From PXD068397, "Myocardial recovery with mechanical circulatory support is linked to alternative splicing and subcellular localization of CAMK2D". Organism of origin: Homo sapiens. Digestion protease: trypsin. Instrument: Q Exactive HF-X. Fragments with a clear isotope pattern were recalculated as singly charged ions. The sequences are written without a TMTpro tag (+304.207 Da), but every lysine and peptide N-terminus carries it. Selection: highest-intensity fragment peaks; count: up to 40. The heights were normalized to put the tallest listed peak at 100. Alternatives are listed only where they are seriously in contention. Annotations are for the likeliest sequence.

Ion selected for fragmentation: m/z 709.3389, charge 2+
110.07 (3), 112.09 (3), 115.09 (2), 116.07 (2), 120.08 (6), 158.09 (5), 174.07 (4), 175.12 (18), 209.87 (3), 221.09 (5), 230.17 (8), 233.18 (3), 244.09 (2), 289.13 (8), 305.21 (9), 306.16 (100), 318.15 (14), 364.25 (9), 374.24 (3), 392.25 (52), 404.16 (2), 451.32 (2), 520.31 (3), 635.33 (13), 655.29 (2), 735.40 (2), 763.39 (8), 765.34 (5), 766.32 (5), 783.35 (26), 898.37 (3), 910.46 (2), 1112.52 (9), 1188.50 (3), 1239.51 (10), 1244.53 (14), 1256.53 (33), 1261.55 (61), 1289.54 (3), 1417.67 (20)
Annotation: 175.12 [y1+ +R]; 306.16 [y2+ +M]; 655.29 [y5+ +FSD]; 783.35 [y6+ +Q]; 898.37 [y7+ +D]; 392.25 [b1+ +S]; 520.31 [b2+ +Q]; 635.33 [b3+ +D]; 763.39 [b4+ +Q]; 910.46 [b5+ +F]; 1112.52 [b7+ +SD]; 158.09 [y1-NH3+]; 289.13 [y2-NH3+]; 404.16 [y3-NH3+]; 765.34 [y6-H2O+]; 766.32 [y6-NH3+]; 364.25 [a1+]; 735.40 [a4+]; 1417.67 [precursor+]; 244.09 [int. QD]; 112.09 [imm. R-NH3]; 120.08 [imm. F]; 305.21 [intact tag]
Assignment: SQDQFSDMR, probability 0.99
Chemical formula: C52[13C]7H93N15[15N]2O21S; Calculated mass: 1416.6628 Da; Precursor mass error: +0.3 ppm; Matched intensity: 64%; Species: Homo sapiens